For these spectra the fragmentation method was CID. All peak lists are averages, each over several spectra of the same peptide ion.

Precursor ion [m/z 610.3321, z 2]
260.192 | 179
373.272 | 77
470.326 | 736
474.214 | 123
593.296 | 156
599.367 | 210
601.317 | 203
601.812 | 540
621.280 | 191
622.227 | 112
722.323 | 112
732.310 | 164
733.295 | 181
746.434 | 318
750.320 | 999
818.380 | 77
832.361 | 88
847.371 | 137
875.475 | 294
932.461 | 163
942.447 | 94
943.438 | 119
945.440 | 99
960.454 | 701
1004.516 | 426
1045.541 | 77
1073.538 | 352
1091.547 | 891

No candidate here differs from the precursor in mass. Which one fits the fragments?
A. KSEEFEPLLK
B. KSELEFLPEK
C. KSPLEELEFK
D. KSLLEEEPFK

The peptide is KSEEFEPLLK (A).

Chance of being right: 99%
Ion assignments: 750.320 b6, 1091.547 y9, 470.326 y4, 960.454 b8, 601.812 precursor-NH3++, 1004.516 y8, 1073.538 b9, 746.434 y6, 875.475 y7, 599.367 y5, 601.317 precursor-H2O++, 621.280 b5, 733.295 b6-NH3, 260.192 y2, 732.310 b6-H2O, 932.461 a8, 847.371 b7, 474.214 b4, 722.323 a6, 942.447 b8-H2O, 1045.541 a9, 373.272 y3